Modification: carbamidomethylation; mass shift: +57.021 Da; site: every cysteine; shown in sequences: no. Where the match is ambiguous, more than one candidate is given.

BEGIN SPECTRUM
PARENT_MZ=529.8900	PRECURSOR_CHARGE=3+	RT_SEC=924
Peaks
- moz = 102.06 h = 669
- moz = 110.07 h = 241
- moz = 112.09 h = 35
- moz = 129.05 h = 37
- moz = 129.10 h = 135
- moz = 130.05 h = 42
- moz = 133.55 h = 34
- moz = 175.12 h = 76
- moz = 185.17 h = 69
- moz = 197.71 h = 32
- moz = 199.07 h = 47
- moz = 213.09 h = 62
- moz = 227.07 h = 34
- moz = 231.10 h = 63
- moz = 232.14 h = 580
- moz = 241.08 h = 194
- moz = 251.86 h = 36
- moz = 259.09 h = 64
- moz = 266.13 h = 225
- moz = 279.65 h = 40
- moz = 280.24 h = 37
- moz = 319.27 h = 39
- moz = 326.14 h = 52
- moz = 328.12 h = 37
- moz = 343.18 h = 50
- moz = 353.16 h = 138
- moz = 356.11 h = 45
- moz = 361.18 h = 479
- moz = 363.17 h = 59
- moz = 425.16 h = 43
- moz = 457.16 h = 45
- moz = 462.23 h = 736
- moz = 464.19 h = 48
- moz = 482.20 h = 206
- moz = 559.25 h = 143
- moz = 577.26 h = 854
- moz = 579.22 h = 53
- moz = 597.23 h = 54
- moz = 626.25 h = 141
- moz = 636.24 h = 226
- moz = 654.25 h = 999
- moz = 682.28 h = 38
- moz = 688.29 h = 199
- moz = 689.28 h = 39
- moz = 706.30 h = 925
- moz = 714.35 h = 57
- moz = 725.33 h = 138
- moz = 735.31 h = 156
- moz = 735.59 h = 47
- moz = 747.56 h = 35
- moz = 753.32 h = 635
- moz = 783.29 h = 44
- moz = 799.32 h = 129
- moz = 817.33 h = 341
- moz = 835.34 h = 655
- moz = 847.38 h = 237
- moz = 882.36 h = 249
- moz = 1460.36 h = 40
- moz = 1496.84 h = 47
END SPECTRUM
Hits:
#1 AGHSEN(deam)GVEEDTEGR (0.99)
PTMs: deamidation on N6 | Elemental formula: C61H94N20O30 | Calculated mass: 1586.6445 Da | Share of listed intensity explained: 84% | Cleavages seen: 12 of 14 | Order not fixed by the main ion series: A1-H3
What each peak is: 175.12 = y_1, 232.14 = y_2, 361.18 = y_3, 462.23 = y_4, 577.26 = y_5, 706.30 = y_6, 835.34 = y_7, 266.13 = b_3, 353.16 = b_4, 482.20 = b_5, 597.23 = b_6, 654.25 = b_7, 753.32 = b_8, 882.36 = b_9, 343.18 = y_3-H2O, 559.25 = y_5-H2O, 688.29 = y_6-H2O, 689.28 = y_6-NH3, 817.33 = y_7-H2O, 464.19 = b_5-H2O, 579.22 = b_6-H2O, 636.24 = b_7-H2O, 735.31 = b_8-H2O, 213.09 = internal TE-H2O, 231.10 = internal TE, 241.08 = internal EE-H2O, 259.09 = internal EE, 102.06 = Imm-E, 110.07 = Imm-H, 112.09 = Imm-R-NH3

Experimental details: Source species: Homo sapiens. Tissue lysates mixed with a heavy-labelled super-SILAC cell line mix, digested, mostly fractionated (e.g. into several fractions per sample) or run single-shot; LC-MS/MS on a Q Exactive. Experimental condition: material: cell line. Proteolysis was carried out with trypsin. For these spectra the fragmentation method was HCD.